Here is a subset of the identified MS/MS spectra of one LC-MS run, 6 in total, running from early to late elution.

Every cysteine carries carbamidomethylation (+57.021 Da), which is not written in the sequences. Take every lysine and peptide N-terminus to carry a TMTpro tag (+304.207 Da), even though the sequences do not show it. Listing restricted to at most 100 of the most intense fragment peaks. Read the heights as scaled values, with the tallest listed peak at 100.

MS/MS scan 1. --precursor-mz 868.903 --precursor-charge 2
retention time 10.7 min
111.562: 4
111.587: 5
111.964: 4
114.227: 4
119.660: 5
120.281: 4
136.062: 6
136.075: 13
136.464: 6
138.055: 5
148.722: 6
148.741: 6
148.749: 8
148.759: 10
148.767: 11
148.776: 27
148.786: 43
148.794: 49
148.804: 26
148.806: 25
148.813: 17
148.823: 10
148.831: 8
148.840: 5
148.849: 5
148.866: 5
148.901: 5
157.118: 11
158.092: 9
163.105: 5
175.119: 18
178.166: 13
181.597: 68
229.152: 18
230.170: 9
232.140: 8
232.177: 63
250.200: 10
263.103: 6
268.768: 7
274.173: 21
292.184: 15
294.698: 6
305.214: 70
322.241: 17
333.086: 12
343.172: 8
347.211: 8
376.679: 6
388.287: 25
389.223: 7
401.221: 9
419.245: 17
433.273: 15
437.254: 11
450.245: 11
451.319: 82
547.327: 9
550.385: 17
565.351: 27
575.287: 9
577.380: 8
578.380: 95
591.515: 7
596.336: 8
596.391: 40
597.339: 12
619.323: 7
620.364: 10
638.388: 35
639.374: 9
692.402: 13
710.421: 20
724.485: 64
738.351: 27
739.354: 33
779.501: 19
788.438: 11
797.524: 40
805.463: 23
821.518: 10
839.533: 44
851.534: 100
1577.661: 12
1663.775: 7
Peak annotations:
  175.119 y1 +R
  232.140 y2 +G
  575.287 y5 +SQQ
  738.351 y6 +Y
  433.273 b1 +Q
  596.336 b2 +Y
  158.092 y1-NH3
  343.172 y3-NH3
  639.374 a3
  136.075 immonium Y
  305.214 cleaved tag
Assignment: QYAGCDYSQQGR
Certainty: strong

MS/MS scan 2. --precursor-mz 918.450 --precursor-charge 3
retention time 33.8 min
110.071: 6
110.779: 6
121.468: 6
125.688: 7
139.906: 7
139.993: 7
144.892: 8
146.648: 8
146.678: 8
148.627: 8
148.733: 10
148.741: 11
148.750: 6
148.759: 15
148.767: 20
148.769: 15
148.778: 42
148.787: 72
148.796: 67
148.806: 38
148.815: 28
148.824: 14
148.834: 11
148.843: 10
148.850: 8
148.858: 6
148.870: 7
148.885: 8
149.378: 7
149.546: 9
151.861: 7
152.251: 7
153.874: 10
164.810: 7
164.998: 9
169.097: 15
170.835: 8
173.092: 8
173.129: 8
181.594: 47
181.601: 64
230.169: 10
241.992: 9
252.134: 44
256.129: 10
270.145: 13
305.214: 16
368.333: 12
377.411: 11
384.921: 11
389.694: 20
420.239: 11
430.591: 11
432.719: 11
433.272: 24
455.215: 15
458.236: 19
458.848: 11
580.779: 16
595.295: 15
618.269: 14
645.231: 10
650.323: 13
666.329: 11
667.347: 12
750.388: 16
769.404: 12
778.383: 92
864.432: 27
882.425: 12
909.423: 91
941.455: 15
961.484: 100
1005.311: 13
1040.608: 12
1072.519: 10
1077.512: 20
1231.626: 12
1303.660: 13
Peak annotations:
  458.236 y4
  595.295 y5 +H
  666.329 y6 +A
  864.432 y8 +PT
  432.719 y8++
  961.484 y9 +P
  1231.626 y12 +AAQ
  433.272 b1 +Q
  650.323 b3 +CG
  778.383 b4 +Q
  909.423 b5 +M
  1077.512 b7 +PA
  1072.519 y10-NH3
  750.388 a4
  252.134 PAT-H2O internal
  270.145 PAT internal
  110.071 immonium H
  305.214 cleaved tag
Assignment: QCGQMPATATTAAAQPPTAHGPER
Certainty: strong

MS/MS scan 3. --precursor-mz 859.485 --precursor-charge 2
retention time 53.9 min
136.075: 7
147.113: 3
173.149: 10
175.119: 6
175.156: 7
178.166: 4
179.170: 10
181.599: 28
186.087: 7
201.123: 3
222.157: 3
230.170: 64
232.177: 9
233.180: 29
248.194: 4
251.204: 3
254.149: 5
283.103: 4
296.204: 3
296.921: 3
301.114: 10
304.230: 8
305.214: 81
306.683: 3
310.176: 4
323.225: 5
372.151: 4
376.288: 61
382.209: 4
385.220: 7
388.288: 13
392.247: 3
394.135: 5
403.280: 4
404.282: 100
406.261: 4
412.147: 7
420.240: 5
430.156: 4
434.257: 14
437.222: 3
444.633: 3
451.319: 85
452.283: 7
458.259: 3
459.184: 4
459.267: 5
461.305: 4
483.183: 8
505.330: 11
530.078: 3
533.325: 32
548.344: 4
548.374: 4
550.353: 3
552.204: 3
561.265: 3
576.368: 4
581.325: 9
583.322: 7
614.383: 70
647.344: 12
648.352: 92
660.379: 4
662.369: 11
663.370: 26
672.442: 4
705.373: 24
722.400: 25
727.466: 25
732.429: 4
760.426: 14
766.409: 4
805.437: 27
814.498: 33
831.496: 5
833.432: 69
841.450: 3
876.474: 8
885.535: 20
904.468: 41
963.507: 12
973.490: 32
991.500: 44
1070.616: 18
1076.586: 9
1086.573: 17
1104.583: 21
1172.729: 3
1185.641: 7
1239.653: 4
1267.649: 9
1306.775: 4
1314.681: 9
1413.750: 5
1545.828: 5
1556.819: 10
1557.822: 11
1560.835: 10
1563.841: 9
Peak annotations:
  451.319 y1 +K
  614.383 y2 +Y
  727.466 y3 +L
  814.498 y4 +S
  885.535 y5 +A
  1070.616 y7 +GQ
  1185.641 y8 +D
  1314.681 y9 +E
  404.282 b1 +V
  533.325 b2 +E
  648.352 b3 +D
  705.373 b4 +G
  833.432 b5 +Q
  904.468 b6 +A
  991.500 b7 +S
  1104.583 b8 +L
  1267.649 b9 +Y
  973.490 b7-H2O
  1086.573 b8-H2O
  376.288 a1
  505.330 a2
  805.437 a5
  876.474 a6
  963.507 a7
  1076.586 a8
  1239.653 a9
  186.087 GQ internal
  201.123 SL internal
  301.114 DGQ internal
  372.151 DGQA internal
  430.156 EDGQ internal
  136.075 immonium Y
  305.214 cleaved tag
Assignment: VEDGQASLYK
Certainty: very strong

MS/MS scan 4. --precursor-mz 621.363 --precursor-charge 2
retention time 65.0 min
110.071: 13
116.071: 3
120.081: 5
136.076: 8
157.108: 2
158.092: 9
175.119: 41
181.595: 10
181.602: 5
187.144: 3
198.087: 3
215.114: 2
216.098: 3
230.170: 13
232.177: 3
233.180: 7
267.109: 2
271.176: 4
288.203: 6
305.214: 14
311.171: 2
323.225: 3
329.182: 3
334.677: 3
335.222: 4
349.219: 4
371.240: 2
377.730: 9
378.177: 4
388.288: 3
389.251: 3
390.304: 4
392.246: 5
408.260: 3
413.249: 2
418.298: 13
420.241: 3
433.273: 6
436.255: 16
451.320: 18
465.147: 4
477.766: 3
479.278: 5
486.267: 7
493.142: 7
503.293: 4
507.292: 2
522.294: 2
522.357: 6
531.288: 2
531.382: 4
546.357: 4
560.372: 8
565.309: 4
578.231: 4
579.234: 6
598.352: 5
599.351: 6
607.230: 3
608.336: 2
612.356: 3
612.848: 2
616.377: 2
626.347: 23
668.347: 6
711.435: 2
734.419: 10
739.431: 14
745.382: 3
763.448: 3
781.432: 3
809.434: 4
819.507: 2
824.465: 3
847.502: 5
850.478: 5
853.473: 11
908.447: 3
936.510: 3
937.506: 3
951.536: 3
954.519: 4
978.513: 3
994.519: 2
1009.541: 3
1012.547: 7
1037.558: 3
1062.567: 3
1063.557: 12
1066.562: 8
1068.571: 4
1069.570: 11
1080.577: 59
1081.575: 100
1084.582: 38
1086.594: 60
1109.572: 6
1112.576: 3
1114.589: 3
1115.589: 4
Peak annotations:
  175.119 y1 +R
  288.203 y2 +L
  389.251 y3 +T
  503.293 y4 +N
  616.377 y5 +I
  763.448 y6 +F
  850.478 y7 +S
  392.246 b1 +S
  479.278 b2 +S
  626.347 b3 +F
  739.431 b4 +I
  853.473 b5 +N
  954.519 b6 +T
  157.108 y1-H2O
  158.092 y1-NH3
  271.176 y2-NH3
  371.240 y3-H2O
  486.267 y4-NH3
  599.351 y5-NH3
  608.336 b3-H2O
  936.510 b6-H2O
  598.352 a3
  711.435 a4
  612.356 parent-H2O++
  612.848 parent-NH3++
  311.171 INT-H2O internal
  329.182 INT internal
  120.081 immonium F
  305.214 cleaved tag
  937.506 b6-H2O iso1
Assignment: SSFINTLR
Certainty: very strong

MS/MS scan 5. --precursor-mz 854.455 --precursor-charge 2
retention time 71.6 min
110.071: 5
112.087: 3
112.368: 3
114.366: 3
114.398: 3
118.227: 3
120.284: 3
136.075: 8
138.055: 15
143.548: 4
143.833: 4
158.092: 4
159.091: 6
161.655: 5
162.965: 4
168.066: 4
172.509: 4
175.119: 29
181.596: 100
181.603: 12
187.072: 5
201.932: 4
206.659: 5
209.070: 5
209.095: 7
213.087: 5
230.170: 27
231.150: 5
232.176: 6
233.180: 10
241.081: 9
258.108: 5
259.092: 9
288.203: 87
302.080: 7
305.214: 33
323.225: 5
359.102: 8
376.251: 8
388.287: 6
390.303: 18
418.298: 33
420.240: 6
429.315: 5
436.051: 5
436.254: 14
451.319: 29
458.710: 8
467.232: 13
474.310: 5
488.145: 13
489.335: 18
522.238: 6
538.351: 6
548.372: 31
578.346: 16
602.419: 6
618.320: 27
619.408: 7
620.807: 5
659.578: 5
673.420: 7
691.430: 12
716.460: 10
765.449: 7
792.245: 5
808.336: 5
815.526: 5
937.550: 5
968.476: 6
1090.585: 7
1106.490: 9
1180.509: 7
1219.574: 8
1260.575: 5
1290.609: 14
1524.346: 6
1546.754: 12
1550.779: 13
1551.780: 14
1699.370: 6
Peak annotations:
  175.119 y1 +R
  288.203 y2 +I
  618.320 y5 +QSD
  1106.490 y10
  1219.574 y11 +L
  1290.609 y12 +A
  418.298 b1 +I
  489.335 b2 +A
  602.419 b3 +L
  716.460 b5 +GG
  815.526 b6 +V
  1090.585 b8 +CD
  158.092 y1-NH3
  390.303 a1
  112.087 immonium R-NH3
  305.214 cleaved tag
Assignment: IALGGVCDQSDIR
Certainty: very strong

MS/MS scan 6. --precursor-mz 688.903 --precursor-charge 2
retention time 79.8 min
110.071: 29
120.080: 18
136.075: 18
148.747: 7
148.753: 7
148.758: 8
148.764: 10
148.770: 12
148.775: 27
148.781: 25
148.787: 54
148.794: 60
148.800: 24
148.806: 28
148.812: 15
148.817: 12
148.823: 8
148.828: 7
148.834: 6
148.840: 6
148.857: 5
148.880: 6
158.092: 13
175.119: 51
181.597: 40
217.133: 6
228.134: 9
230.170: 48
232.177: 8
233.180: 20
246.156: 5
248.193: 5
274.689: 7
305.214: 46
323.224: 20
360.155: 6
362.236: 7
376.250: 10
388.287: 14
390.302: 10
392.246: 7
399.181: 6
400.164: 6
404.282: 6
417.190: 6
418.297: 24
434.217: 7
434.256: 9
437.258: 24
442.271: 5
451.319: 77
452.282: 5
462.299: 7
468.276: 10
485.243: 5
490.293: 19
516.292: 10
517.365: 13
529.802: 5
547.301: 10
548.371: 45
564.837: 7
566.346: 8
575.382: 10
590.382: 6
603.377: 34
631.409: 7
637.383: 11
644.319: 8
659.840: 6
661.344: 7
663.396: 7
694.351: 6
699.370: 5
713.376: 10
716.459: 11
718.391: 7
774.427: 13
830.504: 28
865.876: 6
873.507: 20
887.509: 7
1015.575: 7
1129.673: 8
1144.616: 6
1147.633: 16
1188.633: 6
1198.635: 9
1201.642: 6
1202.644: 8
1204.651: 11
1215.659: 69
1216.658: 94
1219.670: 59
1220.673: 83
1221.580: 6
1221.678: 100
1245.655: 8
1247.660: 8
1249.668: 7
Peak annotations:
  175.119 y1 +R
  434.217 y3 +QM
  547.301 y4 +I
  661.344 y5 +N
  774.427 y6 +L
  887.509 y7 +I
  1015.575 y8 +Q
  362.236 b1 +G
  490.293 b2 +Q
  603.377 b3 +I
  716.459 b4 +L
  830.504 b5 +N
  158.092 y1-NH3
  417.190 y3-NH3
  644.319 y5-NH3
  462.299 a2
  575.382 a3
  305.214 cleaved tag
Assignment: GQILNIQMR
Certainty: strong

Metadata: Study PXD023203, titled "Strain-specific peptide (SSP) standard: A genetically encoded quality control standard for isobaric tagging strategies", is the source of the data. The sample was obtained from Mus musculus. A TMTpro 16-plex reference sample built from liver proteomes of eight genetically divergent mouse strains serves as a standard to measure reporter-ion interference, using peptides carrying strain-specific missense variants. The same mixed standard was injected in triplicate with three acquisition methods (high-resolution MS2, SPS-MS3, real-time-search MS3), each with and without FAIMS ion mobility. Mouse liver proteins digested with trypsin, peptides labelled with TMTpro 16-plex, pooled 1:1 across channels, C18 SPE; Orbitrap Eclipse LC-MS with hrMS2, SPS-MS3 or RTS-MS3 acquisition, with or without FAIMS. Sample conditions: material: liver; mixed channels: liver from 8 mouse strains (129S1/SvImJ, A/J, C57BL/6J, CAST/EiJ, NOD/ShiLtJ, NZO/HlLtJ, PWK/PhJ, WSB/EiJ). Digestion of the proteins employed trypsin. The fragmentation method was HCD, and the measurements were made on Orbitrap Eclipse.